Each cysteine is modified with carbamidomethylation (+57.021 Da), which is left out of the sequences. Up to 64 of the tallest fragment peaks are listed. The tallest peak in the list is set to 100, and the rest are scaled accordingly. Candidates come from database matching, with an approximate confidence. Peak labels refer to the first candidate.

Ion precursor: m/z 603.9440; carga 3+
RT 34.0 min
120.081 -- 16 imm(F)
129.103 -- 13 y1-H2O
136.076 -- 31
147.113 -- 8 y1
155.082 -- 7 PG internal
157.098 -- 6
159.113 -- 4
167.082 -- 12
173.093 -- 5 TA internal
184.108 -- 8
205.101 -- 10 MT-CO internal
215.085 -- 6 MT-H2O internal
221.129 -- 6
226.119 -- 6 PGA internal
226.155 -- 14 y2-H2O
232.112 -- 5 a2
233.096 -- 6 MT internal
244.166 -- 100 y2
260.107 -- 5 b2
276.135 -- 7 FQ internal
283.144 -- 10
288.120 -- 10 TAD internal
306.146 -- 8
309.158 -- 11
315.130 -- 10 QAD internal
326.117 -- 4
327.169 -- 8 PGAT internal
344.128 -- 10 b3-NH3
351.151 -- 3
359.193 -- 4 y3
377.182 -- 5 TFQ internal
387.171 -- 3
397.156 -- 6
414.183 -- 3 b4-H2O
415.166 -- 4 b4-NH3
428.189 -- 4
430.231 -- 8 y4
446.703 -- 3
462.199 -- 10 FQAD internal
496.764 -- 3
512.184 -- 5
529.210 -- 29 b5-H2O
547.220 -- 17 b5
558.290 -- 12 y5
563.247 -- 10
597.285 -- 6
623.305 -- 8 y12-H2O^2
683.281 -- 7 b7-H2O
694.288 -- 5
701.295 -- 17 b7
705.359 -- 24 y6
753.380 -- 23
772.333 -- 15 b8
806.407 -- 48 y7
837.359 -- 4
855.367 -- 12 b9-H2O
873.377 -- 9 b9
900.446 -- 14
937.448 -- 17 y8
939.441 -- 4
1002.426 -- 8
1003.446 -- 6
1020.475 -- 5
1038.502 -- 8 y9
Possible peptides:
- QMTADPGATMTFQADPK: confident
Precursor mass error: +1.6 ppm
Matched intensity: 70%
Bond coverage: 12 of 16
Protein: Meiotic recombination protein DMC1/LIM15 homolog (DMC1, Q14565)
Position in protein: 269-285
Precursor neutral mass: 1808.810 Da
Order taken from the database: Q1-M2, T3-D5, P6-G7

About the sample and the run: Organism of origin: Homo sapiens. Fragmentation was carried out by HCD.